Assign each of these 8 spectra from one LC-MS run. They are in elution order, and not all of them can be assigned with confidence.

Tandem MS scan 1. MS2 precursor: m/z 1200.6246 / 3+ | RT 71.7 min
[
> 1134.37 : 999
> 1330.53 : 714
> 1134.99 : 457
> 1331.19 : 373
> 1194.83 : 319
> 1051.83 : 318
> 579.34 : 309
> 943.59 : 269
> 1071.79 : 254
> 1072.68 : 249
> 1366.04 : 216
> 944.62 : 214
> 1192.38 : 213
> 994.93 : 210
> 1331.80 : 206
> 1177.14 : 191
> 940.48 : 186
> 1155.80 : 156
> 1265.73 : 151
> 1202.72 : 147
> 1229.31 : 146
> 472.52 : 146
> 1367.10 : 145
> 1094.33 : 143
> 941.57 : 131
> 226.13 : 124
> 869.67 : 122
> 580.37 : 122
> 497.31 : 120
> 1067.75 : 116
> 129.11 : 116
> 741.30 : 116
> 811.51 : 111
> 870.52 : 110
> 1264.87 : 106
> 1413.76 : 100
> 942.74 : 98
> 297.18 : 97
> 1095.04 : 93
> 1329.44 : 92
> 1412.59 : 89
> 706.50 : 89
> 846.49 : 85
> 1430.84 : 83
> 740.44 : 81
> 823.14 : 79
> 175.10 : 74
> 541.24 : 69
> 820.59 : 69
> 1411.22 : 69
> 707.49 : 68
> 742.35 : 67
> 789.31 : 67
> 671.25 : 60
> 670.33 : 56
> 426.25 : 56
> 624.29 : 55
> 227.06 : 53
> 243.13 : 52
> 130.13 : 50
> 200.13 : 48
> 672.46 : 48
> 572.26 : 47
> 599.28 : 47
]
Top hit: AKPQAEDEAPPRPPLPELYSPEDQ[Deamidated]PPAVPPLPR
Match confidence: low
Alternative assignments: AKPQAEDEAPPRPPLPELYSPEDQPPAVPPLPR picked at isotope +1 (very low); AKPQ[Deamidated]AEDEAPPRPPLPELYSPEDQPPAVPPLPR (very low)
Annotated peaks for the first candidate: y1+ +R at 175.10; y5+ at 579.34; y8+ +PAV at 846.49; y9+ +P at 943.59; y9++ at 472.52; y10+ +Q[Deamidated] at 1072.68; y13+ +PED at 1413.76; y21++ at 1155.80; y22+++ +R at 823.14; y24++ +PP at 1330.53; y26++ +EA at 1430.84; y32+++ at 1177.14; b2+ +AK at 200.13; b3+ +P at 297.18; b7+ at 740.44; b9+ +EA at 940.48; b20++ at 1094.33; b23++ +PED at 1264.87; b24++ +Q[Deamidated] at 1329.44; p-H2O+++ at 1194.83; y5+ isotope at 580.37; b9+ isotope at 941.57

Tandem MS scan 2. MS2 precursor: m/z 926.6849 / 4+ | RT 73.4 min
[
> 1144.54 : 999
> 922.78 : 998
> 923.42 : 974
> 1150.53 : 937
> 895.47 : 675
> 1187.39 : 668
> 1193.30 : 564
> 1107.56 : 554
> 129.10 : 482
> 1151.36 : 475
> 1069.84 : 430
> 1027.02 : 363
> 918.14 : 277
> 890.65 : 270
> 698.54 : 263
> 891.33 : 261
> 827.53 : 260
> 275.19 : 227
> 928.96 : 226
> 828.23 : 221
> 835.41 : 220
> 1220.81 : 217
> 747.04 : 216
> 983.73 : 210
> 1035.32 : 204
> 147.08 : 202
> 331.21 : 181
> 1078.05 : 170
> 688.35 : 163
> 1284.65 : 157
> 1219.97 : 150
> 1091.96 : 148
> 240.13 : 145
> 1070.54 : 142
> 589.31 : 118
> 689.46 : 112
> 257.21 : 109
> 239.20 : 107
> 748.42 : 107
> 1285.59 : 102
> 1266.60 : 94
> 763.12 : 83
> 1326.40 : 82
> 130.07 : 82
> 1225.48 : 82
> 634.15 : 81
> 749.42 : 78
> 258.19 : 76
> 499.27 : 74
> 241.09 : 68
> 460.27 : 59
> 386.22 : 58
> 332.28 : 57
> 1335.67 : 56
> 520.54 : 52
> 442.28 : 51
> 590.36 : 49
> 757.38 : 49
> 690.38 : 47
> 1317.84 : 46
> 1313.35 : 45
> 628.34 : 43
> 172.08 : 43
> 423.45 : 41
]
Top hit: NGSFWRPPPLN[Deamidated]PYLHGMSEEQETEAFVEEPSK
Match confidence: moderate
Alternative assignments: N[Deamidated]GSFWRPPPLNPYLHGMSEEQETEAFVEEPSK (very low)
Positional isomers that this scan does not fully resolve.
Annotated peaks for the first candidate: y1+ +K at 147.08; y3+ +PS at 331.21; y4+ +E at 460.27; y5+ +E at 589.31; y6+ +V at 688.35; y7+ +F at 835.41; y9+ +EA at 1035.32; b2+ +NG at 172.08; b6+ at 748.42; b7++ +P at 423.45; b9++ +PP at 520.54; b16++ at 918.14; b17++ +M at 983.73; b18++ +S at 1027.02; b19++ +E at 1091.96; b21++ +EQ at 1219.97; b22++ +E at 1284.65; b23+++ +T at 890.65; y1-H2O+ at 129.10; y4-H2O+ at 442.28; b7-H2O+ at 827.53; b7-NH3+ at 828.23; y5+ isotope at 590.36

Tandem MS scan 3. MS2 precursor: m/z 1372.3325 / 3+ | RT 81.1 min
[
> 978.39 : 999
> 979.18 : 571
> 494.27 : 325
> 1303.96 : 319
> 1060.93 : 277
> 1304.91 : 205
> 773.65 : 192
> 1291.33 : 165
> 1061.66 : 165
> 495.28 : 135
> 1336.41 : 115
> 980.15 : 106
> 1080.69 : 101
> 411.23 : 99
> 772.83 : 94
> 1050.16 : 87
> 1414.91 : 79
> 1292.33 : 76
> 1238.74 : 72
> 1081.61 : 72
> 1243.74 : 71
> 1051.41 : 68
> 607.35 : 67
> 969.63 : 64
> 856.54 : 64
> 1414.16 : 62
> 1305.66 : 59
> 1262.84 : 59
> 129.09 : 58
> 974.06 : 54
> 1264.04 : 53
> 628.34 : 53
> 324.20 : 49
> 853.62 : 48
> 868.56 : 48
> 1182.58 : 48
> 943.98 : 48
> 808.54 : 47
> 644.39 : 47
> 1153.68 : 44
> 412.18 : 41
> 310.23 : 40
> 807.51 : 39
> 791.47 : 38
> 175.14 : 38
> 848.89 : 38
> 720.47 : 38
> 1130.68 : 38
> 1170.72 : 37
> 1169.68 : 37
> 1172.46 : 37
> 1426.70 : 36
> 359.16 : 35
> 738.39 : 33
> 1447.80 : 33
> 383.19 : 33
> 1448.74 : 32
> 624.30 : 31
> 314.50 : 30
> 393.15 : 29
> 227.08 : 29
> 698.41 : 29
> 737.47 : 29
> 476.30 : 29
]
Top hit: SKGPLSQLCDTNEAVEETQEPPESPPLSASN[Deamidated]ASLLPSYK
Match confidence: low
Alternative assignments: SKGPLSQLCDTNEAVEETQEPPESPPLSASNASLLPSYK picked at isotope +1 (very low)
The extra dalton could be deamidation or an isotope peak.
Annotated peaks for the first candidate: y2+ +YK at 310.23; y4+ +PS at 494.27; y5+ +L at 607.35; y6+ +L at 720.47; y7+ +S at 807.51; y12+ at 1238.74; y15++ +PPL at 773.65; y19++ at 978.39; y25++ at 1336.41; b7+ at 698.41; b11+ at 1130.68; b15++ at 772.83; y1-H2O+ at 129.09; y4-H2O+ at 476.30; b14-H2O+ at 1426.70; y10+ or b20++ at 1080.69; y4+ isotope at 495.28

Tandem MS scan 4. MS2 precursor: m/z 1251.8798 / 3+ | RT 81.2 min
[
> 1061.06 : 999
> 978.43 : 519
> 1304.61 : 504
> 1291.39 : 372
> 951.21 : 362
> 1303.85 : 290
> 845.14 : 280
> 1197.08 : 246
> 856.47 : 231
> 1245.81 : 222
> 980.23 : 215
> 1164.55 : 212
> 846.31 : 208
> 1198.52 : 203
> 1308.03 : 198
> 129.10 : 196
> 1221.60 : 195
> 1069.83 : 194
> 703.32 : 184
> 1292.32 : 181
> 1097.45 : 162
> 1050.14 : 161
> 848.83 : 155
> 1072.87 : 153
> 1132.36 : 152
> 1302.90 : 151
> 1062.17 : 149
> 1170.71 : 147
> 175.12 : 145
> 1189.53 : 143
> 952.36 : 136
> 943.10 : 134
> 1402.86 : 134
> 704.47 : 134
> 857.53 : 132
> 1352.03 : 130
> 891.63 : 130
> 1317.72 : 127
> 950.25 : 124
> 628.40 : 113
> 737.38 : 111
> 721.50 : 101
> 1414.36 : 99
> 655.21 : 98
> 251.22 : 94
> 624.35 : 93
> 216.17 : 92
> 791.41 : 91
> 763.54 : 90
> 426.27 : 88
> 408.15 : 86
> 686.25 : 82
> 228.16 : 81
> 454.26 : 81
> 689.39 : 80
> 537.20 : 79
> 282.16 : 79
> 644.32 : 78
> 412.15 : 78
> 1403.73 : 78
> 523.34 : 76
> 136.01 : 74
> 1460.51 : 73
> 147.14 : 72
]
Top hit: EGLGSNYLGGCSPTEEEEPDPTNLNVDHDFFQN[Deamidated]K
Match confidence: low
Alternative assignments: EGLGSNYLGGCSPTEEEEPDPTNLNVDHDFFQNK picked at isotope +1 (very low); EGLGSNYLGGCSPTEEEEPDPTNLN[Deamidated]VDHDFFQNK (very low); EGLGSNYLGGCSPTEEEEPDPTNLNVDHDFFQ[Deamidated]NK (very low)
The extra dalton could be deamidation or an isotope peak.
Annotated peaks for the first candidate: y1+ +K at 147.14; y4+ +FQN[Deamidated] at 537.20; y11++ at 689.39; y16++ at 951.21; y26++ at 1460.51; b7+ at 721.50; b24++ at 1245.81; b25++ +N at 1302.90; y1-H2O+ at 129.10; b3-H2O+ at 282.16; b5-H2O+ at 426.27; b7-H2O+ at 703.32; b22++ or y9-H2O+ at 1132.36; y23++ or b26++ at 1352.03; imm. Y at 136.01

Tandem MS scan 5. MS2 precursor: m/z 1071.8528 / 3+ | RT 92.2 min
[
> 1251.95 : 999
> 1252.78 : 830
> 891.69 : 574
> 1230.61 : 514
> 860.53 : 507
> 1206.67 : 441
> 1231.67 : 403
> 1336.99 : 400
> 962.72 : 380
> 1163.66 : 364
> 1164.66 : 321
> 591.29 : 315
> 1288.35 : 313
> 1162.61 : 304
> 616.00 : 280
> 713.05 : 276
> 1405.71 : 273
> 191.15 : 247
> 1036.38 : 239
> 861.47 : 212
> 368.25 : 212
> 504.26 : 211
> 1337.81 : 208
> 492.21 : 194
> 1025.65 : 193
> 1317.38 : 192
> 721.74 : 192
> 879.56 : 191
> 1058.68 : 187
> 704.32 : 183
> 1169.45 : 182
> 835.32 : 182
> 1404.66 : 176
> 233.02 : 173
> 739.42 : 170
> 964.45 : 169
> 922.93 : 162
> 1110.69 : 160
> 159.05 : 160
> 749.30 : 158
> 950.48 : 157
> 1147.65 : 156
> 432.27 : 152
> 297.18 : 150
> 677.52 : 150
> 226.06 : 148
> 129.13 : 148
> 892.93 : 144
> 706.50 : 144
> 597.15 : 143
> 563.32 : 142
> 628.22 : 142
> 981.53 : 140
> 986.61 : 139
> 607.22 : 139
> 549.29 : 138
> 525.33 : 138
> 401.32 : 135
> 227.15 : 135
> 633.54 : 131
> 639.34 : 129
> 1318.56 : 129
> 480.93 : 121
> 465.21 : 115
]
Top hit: no confident match

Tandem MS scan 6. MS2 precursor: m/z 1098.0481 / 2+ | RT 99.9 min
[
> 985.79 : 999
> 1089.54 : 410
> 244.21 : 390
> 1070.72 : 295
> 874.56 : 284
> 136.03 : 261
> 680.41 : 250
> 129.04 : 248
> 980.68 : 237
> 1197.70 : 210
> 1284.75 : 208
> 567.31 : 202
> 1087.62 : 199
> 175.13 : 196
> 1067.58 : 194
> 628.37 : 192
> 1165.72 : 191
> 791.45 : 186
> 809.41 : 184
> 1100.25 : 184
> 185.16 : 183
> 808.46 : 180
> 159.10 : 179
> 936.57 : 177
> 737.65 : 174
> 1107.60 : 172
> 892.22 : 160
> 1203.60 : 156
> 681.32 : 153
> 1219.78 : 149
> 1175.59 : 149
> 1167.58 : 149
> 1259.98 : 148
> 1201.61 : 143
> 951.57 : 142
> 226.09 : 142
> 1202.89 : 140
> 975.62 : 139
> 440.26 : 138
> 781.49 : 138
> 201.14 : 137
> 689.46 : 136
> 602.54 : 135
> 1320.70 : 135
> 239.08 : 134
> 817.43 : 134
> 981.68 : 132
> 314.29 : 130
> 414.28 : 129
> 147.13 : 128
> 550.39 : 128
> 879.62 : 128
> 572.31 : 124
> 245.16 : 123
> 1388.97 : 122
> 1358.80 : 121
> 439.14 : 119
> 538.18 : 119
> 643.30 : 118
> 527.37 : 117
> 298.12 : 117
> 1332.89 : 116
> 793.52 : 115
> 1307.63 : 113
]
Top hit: HTDNVIQWLNAMDEIGLPK picked at isotope +1
Match confidence: low
Alternative assignments: HTDNVIQWLN[Deamidated]AMDEIGLPK (very low); HTDNVIQ[Deamidated]WLNAMDEIGLPK (very low)
Annotated peaks for the first candidate: y1+ +K at 147.13; y2+ +P at 244.21; y4+ +GL at 414.28; y5+ +I at 527.37; y10+ at 1087.62; b2+ +HT at 239.08; b5+ +DNV at 567.31; b6+ +I at 680.41; b7+ +Q at 808.46; b9+ +WL at 1107.60; b7-NH3+ at 791.45; b10-H2O+ at 1203.60; a4+ at 440.26; imm. W at 159.10

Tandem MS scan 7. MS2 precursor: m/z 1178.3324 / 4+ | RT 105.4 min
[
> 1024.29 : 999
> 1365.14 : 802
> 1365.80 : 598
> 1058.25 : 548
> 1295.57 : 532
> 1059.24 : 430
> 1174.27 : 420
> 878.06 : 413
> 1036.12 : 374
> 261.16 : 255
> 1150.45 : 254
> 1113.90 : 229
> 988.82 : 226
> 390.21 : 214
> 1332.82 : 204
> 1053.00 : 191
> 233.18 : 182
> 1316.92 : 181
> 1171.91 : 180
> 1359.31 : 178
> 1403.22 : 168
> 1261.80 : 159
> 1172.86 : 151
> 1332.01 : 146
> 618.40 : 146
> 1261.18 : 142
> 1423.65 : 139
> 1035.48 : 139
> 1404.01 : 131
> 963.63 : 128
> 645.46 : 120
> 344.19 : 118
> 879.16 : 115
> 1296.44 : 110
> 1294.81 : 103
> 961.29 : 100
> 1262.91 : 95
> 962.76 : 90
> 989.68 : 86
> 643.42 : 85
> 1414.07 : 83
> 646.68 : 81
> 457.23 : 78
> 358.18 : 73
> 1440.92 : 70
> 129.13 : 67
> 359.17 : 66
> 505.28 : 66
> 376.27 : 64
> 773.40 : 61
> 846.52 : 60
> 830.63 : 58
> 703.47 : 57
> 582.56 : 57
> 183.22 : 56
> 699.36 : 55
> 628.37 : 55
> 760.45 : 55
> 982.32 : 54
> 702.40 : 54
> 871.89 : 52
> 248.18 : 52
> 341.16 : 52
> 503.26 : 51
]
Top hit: LFELDPLTGEWHYKFSDTRPWDPLNDMIQFEKDGVIQTK picked at isotope +1
Match confidence: high
Calculated mass: 4708.2948 Da | Backbone bonds with an ion: 12 of 38 | Residues the ladder does not order: L1-F2, P6-L7, G9-D17, T18-M27, I28-K32, G34-I36, T38-K39
Annotated peaks: y2+ +TK at 248.18; y3+ +Q at 376.27; y6+ +GVI at 645.46; y7+ +D at 760.45; y12++ at 703.47; y22+++ at 878.06; y31+++ at 1261.18; y32+++ +T at 1294.81; y35+++ +DPL at 1403.22; y36+++ +L at 1440.92; b2+ +LF at 261.16; b3+ +E at 390.21; b4+ +L at 503.26; b5+ +D at 618.40; y1-H2O+ at 129.13; y6-NH3+ at 628.37; a2+ at 233.18

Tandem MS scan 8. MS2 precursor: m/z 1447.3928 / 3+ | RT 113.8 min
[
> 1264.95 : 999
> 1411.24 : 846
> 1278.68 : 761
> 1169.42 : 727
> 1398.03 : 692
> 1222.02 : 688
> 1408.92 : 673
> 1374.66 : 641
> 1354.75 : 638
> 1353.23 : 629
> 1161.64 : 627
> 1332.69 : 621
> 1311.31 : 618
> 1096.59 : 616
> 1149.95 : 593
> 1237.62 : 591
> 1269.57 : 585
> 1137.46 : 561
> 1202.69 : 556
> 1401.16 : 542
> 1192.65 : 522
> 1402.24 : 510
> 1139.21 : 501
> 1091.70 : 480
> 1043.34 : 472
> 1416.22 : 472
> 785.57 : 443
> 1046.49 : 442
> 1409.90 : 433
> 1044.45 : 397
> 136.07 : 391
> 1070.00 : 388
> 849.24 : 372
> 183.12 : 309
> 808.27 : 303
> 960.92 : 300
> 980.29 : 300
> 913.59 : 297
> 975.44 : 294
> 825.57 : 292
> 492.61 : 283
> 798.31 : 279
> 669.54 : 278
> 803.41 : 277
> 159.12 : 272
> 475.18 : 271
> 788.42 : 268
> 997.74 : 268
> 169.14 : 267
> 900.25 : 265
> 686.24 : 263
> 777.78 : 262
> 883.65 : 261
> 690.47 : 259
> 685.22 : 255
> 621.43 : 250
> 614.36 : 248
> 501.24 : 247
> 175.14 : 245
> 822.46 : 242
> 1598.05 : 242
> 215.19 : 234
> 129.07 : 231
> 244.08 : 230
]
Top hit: SANYCHTSQGDPIGLIM[Oxidation]LGEVALGNMYELKHASHISKLPK picked at isotope +1
Match confidence: low
Alternative assignments: SANYCHTSQGDPIGLIMLGEVALGNM[Oxidation]YELKHASHISKLPK picked at isotope +1 (very low)
Positional isomers that this scan does not fully resolve.
Annotated peaks for the first candidate: y2+ +PK at 244.08; y6+ at 685.22; y7+ +H at 822.46; y22+++ at 808.27; y25++ +IM[Oxidation]L at 1398.03; b2+ +SA at 159.12; b13+ at 1374.66; b22++ at 1137.46; y1-H2O+ at 129.07; b9-NH3+ at 975.44; imm. Y at 136.07

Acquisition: This sample is of Mus musculus origin. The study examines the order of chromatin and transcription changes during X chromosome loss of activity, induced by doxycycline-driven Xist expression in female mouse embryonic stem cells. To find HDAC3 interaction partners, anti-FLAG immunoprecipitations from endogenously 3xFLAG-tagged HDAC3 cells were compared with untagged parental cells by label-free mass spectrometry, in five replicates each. Conditions of this sample: strain: TX1072 female embryonic stem cell line or derived clone; material: embryonic stem cell nuclear extract; extract: anti-FLAG immunoprecipitation, on-bead digest. The sample was digested using trypsin. Note that the data were acquired on Orbitrap Fusion with HCD fragmentation. Fragments were measured at unit resolution, so match them within 0.5 m/z.